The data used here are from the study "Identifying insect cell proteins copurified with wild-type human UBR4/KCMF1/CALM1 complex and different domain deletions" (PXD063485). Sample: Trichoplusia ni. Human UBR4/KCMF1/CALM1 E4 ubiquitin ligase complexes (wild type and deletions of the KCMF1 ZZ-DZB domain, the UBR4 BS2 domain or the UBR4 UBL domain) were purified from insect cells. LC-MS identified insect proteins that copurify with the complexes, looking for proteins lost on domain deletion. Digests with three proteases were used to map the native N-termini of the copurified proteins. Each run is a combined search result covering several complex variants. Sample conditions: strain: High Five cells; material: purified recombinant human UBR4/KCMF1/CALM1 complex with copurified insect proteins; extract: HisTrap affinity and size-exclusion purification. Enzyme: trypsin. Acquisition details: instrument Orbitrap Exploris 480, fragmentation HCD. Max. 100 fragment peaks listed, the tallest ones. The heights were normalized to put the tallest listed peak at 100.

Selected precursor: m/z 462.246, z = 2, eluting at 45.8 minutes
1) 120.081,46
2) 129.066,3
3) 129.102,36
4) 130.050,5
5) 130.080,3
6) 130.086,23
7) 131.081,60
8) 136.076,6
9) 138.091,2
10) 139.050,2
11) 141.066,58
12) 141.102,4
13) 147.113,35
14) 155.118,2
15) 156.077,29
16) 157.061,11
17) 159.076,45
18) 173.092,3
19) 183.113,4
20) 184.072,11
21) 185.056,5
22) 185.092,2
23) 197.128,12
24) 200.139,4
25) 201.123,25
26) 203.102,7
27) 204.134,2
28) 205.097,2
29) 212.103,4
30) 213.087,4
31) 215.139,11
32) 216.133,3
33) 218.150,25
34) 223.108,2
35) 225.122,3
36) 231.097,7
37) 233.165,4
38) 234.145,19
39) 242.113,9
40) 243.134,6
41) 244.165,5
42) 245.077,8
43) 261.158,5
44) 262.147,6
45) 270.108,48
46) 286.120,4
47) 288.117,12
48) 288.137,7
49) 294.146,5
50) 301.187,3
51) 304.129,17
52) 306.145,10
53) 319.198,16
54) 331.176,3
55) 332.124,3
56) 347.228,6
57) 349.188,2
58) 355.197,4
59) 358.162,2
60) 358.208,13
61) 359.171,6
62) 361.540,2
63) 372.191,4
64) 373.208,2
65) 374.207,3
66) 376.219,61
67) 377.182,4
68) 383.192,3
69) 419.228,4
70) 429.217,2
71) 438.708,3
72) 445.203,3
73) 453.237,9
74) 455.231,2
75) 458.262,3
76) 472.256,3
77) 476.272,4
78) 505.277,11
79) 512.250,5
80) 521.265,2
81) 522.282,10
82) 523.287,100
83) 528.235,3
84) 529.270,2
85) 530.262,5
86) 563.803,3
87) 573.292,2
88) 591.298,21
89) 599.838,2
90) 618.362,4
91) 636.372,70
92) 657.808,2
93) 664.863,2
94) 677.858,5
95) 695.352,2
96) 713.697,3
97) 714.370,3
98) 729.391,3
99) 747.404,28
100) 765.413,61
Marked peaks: imm(F) = 120.081, y1-H2O = 129.102, y1-NH3 = 130.086, a2 = 131.081, b2-H2O = 141.066, y1 = 147.113, b2 = 159.076, internal-TA = 173.092, y2-H2O = 200.139, y2-NH3 = 201.123, internal-TE-CO = 203.102, internal-FG = 205.097, internal-TE-H2O = 213.087, internal-EL-CO = 215.139, y2 = 218.150, internal-EL-H2O = 225.122, internal-TE = 231.097, internal-LF-CO = 233.165, internal-EL = 243.134, internal-LF = 261.158, y5++ = 262.147, b3-H2O = 270.108, b3 = 288.117, y3-H2O = 301.187, internal-FGT = 306.145, y3 = 319.198, y4-H2O = 358.208, y7-H2O++ = 374.207, y4 = 376.219, internal-FGTA = 377.182, b4-H2O = 383.192, internal-LFGT = 419.228, precursor-H2O++ = 453.237, y5-H2O = 505.277, y5 = 523.287, b5-H2O = 530.262, y6-H2O = 618.362, y6 = 636.372, y7-H2O = 747.404, y7 = 765.413
Best hit: GTELFGTAK (high, 99%)
Modified residues: none; Molecular formula: C41H66N10O14; Explained intensity: 74%; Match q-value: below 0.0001; Protein's organism: Trichoplusia ni; Observed mass: 922.477 Da; Stretches of unproven order: G1-T2